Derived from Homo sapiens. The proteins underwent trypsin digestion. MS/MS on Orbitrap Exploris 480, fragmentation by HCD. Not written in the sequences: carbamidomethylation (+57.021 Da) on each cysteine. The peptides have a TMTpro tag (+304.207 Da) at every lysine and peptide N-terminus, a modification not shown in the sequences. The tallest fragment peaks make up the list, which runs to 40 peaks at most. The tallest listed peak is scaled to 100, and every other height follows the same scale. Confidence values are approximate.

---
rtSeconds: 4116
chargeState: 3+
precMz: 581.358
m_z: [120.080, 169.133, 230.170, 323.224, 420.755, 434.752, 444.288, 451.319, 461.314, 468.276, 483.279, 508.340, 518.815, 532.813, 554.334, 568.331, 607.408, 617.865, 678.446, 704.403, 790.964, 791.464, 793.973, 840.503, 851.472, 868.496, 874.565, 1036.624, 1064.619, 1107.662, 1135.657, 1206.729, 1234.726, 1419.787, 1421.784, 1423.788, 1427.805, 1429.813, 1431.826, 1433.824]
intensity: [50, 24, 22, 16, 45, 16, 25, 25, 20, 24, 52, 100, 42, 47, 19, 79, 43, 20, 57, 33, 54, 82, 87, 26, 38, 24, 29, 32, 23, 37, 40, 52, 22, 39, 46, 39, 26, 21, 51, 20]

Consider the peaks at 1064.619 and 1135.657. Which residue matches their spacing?
The match is alanine (A): gap 71.038, residue mass 71.037.

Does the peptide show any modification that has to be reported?
No, none to report.

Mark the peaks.
y1 (451.319), y2 (508.340), y3 (607.408), y4 (678.446), y6 (874.565), b1 (461.314), b4 (868.496), b4 2+ (434.752), b5 2+ (483.279), b6 (1064.619), b6 2+ (532.813), b7 (1135.657), b7 2+ (568.331), b8 (1234.726), b8 2+ (617.865), b3-NH3 (704.403), b4-NH3 (851.472), a4 (840.503), a6 (1036.624), a7 (1107.662), a8 (1206.729), F immonium (120.080)

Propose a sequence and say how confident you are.
RPYFPVAVGK, almost certain

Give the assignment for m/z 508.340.
m/z 508.340 corresponds to y2, i.e. the last 2 residues (GK), charge 1+.

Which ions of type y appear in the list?
y1, y2, y3, y4 and y6.

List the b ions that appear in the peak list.
b1, b4, b5, b6, b7 and b8.

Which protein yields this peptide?
Complement factor H-related protein 3 (CFHR3, Q02985), residues 40 to 49 (other genes whose proteins hold it: 1).